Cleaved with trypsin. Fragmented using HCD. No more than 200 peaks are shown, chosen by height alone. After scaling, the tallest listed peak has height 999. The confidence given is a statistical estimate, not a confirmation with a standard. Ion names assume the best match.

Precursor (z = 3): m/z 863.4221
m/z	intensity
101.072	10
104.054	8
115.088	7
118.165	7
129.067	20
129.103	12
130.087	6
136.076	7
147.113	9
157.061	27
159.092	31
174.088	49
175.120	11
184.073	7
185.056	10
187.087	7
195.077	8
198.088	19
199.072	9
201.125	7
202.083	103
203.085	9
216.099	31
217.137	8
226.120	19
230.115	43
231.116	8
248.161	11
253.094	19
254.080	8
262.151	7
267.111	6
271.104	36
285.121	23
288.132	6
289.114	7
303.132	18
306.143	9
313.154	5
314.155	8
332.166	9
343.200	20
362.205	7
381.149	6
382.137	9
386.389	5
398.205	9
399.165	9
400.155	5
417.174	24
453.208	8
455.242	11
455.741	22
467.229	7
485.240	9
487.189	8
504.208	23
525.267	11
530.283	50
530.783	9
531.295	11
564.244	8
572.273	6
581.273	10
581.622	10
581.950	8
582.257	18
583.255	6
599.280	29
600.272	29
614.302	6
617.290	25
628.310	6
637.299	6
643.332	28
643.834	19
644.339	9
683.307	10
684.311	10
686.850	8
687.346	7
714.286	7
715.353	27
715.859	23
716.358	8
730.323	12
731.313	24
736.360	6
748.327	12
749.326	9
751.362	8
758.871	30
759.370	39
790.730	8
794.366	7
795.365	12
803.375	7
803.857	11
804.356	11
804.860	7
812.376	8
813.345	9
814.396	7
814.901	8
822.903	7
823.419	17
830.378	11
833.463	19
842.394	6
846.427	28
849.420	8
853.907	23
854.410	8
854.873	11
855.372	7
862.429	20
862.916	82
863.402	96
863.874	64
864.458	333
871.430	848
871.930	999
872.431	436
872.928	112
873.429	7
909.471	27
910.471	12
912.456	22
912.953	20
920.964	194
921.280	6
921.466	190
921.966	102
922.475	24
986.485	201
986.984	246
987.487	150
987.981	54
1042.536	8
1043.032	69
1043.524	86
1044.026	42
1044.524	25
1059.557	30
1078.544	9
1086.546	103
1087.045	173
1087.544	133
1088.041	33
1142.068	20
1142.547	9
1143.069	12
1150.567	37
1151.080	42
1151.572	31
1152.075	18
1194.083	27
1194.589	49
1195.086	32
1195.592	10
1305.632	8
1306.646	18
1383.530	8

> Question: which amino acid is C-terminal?
Arginine (R)

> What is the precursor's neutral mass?
By the relation M = (m/z − 1.00728) × 3, M is 2587.244 Da.

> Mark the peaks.
Imm-Q 101.072, Imm-M 104.054, a2 174.088, y1 175.120, b2-H2O 184.073, b2-NH3 185.056, int(SQ-H2O) 198.088, int(SL) 201.125, b2 202.083, b2 iso1 203.085, int(SQ) 216.099, int(PQ) 226.120, int(MV) 231.116, y2 262.151, b3-H2O 271.104, int(SSQ-H2O) 285.121, b3 289.114, int(SSQ) 303.132, int(PQS) 313.154, int(SLM-H2O) 314.155, int(SLM) 332.166, b4-H2O 399.165, b4 417.174, b5 504.208, y9++ 530.283, y9++ iso1 530.783, b6-H2O 599.280, b6-NH3 600.272, b6 617.290, y11++ 643.332, y11++ iso1 643.834, y11++ iso2 644.339, y12++ 686.850, y12++ iso1 687.346, y13++ 715.353, y13++ iso1 715.859, y13++ iso2 716.358, b7-H2O 730.323, b7-NH3 731.313, b7 748.327, b7 iso1 749.326, y14++ 758.871, y14++ iso1 759.370, y15-NH3++ 814.396, y15-NH3++ iso1 814.901, y15++ 822.903, b8-NH3 830.378, y7 833.463, y16++ 871.430, y16++ iso1 871.930, y16++ iso2 872.431, y16++ iso3 872.928, y17-NH3++ 912.456, y17-NH3++ iso1 912.953, y17++ 920.964, y17++ iso1 921.466, y17++ iso2 921.966, y17++ iso3 922.475, y18++ 986.485, y18++ iso1 986.984, y18++ iso2 987.487, y18++ iso3 987.981, y9-NH3 1042.536, y19++ 1043.032, y9 1059.557, y20++ 1086.546, y20++ iso1 1087.045, y20++ iso2 1087.544, y20++ iso3 1088.041, y21-NH3++ 1142.068, y21++ 1150.567, y22++ 1194.083, y22++ iso1 1194.589, y22++ iso2 1195.086, y22++ iso3 1195.592

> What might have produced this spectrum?
NSSQSLMVPQSGSPEPESIRNTSR
Probability: 0.99
Other possibilities: none close